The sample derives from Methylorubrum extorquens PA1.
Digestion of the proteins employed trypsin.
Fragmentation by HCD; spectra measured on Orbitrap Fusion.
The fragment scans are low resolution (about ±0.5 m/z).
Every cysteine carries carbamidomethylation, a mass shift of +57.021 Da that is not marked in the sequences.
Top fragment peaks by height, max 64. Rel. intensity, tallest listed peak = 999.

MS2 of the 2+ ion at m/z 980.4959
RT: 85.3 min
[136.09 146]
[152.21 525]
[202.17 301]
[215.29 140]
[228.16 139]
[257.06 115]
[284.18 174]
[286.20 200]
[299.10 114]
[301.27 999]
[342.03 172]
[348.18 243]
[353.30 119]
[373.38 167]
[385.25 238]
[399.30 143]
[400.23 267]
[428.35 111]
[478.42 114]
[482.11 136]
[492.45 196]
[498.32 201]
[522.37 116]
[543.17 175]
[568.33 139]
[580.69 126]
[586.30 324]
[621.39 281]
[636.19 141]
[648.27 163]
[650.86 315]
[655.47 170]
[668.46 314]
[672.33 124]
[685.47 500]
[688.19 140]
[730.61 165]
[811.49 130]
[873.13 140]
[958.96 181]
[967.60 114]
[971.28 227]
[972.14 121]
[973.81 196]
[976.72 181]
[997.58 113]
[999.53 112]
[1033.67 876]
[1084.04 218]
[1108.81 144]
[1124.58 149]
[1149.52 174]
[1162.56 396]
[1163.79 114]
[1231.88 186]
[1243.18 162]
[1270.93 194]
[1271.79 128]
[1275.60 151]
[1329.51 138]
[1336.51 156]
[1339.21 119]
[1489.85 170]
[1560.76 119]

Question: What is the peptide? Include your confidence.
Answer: SNVVADVIEGGGQIESVMR
Match confidence: 99%
Competing matches: none found

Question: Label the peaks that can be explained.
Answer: 492.45: y4 | 621.39: y5 | 976.72: y9 | 1033.67: y10 | 1162.56: y11 | 1275.60: y12 | 688.19: y13++ | 1489.85: y14 | 1560.76: y15 | 202.17: b2 | 301.27: b3 | 400.23: b4 | 586.30: b6 | 685.47: b7 | 284.18: b3-NH3 | 568.33: b6-H2O | 668.46: b7-NH3 | 967.60: b10-NH3